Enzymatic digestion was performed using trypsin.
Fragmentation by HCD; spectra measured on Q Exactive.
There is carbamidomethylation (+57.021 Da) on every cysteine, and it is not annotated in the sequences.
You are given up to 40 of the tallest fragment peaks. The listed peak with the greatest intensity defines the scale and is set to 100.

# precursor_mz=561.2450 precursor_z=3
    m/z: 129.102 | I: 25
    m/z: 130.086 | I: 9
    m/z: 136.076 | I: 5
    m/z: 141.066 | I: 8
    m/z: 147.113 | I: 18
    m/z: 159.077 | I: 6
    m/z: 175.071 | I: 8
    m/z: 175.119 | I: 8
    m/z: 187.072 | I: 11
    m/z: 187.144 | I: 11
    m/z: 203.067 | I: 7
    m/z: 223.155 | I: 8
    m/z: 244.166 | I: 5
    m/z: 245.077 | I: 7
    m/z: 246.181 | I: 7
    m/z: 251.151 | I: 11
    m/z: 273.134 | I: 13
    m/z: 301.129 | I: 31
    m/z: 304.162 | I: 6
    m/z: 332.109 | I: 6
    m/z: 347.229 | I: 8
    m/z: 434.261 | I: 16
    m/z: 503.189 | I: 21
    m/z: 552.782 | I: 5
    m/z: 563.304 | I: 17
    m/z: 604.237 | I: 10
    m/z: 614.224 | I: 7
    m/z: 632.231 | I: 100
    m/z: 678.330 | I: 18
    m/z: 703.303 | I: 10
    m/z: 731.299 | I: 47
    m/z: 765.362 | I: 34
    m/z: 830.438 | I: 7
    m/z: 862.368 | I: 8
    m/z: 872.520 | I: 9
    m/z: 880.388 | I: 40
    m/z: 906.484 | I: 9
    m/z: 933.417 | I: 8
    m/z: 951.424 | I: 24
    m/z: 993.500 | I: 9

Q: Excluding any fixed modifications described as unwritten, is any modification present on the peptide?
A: Negative.

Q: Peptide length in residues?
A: Length: 15 residues.

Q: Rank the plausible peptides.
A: HYSDEVADSDESTVK [0.99]

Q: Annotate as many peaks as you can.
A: 129.102 (y1-H2O), 130.086 (y1-NH3), 136.076 (Y immonium), 147.113 (y1), 159.077 (internal AD-CO), 175.071 (internal SD-CO), 187.072 (internal AD), 203.067 (internal SD), 245.077 (internal DE), 246.181 (y2), 273.134 (a2), 301.129 (b2), 332.109 (internal SDE), 347.229 (y3), 434.261 (y4), 503.189 (b4), 563.304 (y5), 604.237 (a5), 614.224 (b5-H2O), 632.231 (b5), 678.330 (y6), 703.303 (a6), 731.299 (b6), 765.362 (y7), 880.388 (y8), 933.417 (y9-H2O), 951.424 (y9)

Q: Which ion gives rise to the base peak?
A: Identity of m/z 632.231: b5 - the first 5 residues (HYSDE), charge 1+.